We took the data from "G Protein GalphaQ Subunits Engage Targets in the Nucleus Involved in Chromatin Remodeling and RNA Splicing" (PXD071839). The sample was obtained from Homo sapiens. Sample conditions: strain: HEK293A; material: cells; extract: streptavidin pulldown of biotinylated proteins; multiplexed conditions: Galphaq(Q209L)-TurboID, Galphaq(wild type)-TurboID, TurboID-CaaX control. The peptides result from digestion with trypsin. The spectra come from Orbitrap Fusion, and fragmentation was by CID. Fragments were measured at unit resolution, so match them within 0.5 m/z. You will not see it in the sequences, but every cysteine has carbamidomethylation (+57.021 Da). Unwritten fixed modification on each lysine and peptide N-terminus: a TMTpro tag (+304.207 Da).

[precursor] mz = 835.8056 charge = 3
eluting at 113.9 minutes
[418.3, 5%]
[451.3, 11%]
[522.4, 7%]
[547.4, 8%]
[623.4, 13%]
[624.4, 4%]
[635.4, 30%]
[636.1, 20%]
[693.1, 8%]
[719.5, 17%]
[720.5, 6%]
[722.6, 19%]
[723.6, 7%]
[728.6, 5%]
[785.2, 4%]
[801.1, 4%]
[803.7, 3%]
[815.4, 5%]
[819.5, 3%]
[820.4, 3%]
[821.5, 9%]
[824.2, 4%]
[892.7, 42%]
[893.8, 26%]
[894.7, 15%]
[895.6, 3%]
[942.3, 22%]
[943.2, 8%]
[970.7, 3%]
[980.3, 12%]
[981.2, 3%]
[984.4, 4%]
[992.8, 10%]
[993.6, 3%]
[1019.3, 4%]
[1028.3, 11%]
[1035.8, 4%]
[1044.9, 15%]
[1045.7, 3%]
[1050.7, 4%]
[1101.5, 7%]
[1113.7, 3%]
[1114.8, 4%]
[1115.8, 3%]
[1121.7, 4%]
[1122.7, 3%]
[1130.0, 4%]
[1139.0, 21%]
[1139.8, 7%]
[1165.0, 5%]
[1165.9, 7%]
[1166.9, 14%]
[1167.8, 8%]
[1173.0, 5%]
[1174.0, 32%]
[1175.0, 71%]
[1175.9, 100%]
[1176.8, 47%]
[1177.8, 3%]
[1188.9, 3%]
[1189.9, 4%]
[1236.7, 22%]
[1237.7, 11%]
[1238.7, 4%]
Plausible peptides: {"LEGDMSLADKDVTAK": "99%"}
Chemical formula: C90[13C]21H188N20[15N]6O35S
Intensity explained: 35%
Bonds covered: 11 of 14
Protein match: Protein AHNAK2 (AHNAK2, Q8IVF2)
Assigned peaks:
418.3  b1
451.3  y1
522.4  y2
547.4  b2
623.4  y3
624.4  y3 13C
693.1  y7++
719.5  b4
720.5  b4 13C
722.6  y4
723.6  y4 13C
728.6  y8++
785.2  y9++
892.7  b11++
942.3  b12++
980.3  y13++
992.8  b13++
1028.3  b14++
1044.9  y14++
1050.7  b7
1121.7  b8
1122.7  b8 13C
1236.7  b9
1237.7  b9 13C